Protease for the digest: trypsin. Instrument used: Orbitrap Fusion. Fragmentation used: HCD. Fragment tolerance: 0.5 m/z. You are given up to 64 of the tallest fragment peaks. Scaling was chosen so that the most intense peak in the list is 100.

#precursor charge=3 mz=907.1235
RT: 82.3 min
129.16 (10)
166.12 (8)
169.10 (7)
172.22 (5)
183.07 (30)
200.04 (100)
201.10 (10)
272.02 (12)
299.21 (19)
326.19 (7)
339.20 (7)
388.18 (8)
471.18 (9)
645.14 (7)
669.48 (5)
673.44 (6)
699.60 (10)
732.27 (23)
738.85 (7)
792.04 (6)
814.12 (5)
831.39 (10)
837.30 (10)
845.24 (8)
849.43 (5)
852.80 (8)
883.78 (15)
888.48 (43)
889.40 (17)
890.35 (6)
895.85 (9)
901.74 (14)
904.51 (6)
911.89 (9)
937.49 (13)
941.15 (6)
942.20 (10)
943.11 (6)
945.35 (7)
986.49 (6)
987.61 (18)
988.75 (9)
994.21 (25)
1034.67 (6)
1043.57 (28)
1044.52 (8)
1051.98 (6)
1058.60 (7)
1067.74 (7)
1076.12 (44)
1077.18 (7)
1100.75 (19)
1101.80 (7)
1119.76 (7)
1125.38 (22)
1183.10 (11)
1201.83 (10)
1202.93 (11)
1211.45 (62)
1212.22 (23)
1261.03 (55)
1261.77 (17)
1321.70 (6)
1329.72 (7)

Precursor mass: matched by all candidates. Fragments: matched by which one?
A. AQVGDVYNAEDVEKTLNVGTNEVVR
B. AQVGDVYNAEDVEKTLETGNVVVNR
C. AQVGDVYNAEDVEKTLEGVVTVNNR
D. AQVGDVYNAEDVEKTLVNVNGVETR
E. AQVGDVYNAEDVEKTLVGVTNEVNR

E.

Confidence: 0.99
What each peak is:
ion	m/z
a(2)	172.22
b(2)-NH3	183.07
b(2)	200.04
b(3)	299.21
b(4)-NH3	339.20
y(3)	388.18
b(5)	471.18
y(6)	732.27
y(7)	831.39
y(15)²⁺	837.30
y(24)³⁺	883.78
y(8)	888.48
y(8) iso1	889.40
y(16)²⁺	901.74
y(9)	987.61
y(9) iso1	988.75
y(18)²⁺	994.21
y(10)	1100.75
y(10) iso1	1101.80
y(20)²⁺	1125.38
y(11)	1201.83
y(22)²⁺	1211.45
y(23)²⁺	1261.03
b(12)	1261.77
y(12)	1329.72